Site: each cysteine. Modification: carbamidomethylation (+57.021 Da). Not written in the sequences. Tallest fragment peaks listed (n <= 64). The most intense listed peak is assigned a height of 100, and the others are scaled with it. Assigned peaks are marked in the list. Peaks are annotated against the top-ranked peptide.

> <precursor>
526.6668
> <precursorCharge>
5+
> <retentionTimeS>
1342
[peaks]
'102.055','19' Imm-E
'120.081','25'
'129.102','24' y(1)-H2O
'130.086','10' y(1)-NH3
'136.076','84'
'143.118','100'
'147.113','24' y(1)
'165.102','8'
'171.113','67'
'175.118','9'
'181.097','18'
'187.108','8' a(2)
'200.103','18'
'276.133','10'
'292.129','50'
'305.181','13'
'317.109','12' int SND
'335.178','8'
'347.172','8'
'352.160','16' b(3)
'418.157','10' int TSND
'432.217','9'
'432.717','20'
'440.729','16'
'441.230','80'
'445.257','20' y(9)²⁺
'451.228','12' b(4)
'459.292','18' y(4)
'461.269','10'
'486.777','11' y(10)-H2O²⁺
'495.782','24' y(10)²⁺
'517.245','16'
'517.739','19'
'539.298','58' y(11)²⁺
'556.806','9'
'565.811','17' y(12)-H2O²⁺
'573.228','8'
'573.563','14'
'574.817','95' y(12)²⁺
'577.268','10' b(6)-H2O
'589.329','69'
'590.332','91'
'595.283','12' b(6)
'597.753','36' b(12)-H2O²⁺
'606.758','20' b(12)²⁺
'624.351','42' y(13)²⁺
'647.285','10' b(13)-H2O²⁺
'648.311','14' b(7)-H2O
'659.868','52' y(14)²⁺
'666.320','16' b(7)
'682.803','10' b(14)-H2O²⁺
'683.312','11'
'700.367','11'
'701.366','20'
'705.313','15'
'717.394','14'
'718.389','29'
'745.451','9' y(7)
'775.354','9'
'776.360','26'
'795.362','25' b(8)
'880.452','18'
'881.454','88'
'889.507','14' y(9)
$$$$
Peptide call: DVHVGSAETSNDVAVASTGSGTKPSKK
Probability correct: 99%
Runners-up: none
Calculated monoisotopic mass: 2628.2991 Da
Mass error: -0.6 ppm
Matched intensity: 39%
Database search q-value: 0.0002
Protein's organism: Toxoplasma gondii
Measured neutral mass: 2628.298 Da
Order taken from the database: D1-H3, G5-S6, T9-D12, G19-S20, G21-K23, P24-K26

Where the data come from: Species: Toxoplasma gondii RH. Sample details: strain: RH Δku80 TATi; material: tachyzoites; treatment: biotin; dose: 150 µM; time: 24 h; medium: ED1 medium in human foreskin fibroblasts; extract: streptavidin pulldown. Enzyme used for proteolysis: trypsin. Run on Q Exactive.